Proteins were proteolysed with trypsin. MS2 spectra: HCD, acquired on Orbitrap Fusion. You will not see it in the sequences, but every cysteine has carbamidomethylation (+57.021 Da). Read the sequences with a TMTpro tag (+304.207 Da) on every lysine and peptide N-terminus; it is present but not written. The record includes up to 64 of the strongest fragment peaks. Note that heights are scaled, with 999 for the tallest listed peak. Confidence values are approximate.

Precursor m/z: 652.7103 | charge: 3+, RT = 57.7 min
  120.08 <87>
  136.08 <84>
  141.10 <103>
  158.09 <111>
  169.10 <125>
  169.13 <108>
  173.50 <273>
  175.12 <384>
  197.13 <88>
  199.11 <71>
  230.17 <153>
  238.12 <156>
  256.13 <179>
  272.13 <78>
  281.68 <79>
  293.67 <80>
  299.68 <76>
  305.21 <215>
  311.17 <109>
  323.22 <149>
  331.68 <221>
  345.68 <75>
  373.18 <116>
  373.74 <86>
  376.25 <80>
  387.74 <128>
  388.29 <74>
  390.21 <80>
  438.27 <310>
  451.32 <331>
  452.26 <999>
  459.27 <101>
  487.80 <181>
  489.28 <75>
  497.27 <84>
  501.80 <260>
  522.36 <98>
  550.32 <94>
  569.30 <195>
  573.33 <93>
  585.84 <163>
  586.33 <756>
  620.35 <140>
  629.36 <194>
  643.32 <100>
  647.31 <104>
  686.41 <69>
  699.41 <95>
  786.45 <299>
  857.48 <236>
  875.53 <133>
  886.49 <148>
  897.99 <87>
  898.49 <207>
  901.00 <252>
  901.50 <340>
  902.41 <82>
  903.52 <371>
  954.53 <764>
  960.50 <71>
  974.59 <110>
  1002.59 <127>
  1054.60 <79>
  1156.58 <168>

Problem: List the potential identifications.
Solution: RELAEVPASIPVNTR, 99%

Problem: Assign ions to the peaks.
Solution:
ion	m/z
internal-PA-CO	141.10
y1-NH3	158.09
internal-PA	169.10
internal-VP-CO	169.13
y1	175.12
internal-VP	197.13
internal-PAS-H2O	238.12
internal-PAS	256.13
y5 2+	293.67
whole tag	305.21
internal-PVN	311.17
y3-NH3	373.18
b4 2+	387.74
y3	390.21
b5 2+	452.26
y4	489.28
b6 2+	501.80
b7 2+	550.32
y5-NH3	569.30
b2-NH3	573.33
b8 2+	585.84
y5	586.33
b9-H2O 2+	620.35
b9 2+	629.36
b3-NH3	686.41
y6	699.41
y7	786.45
y8	857.48
a5	875.53
b5-NH3	886.49
b5	903.52
y9	954.53
a6	974.59
b6	1002.59

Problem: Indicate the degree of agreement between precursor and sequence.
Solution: The theoretical m/z is 652.7114, which gives an error of -1.7 ppm.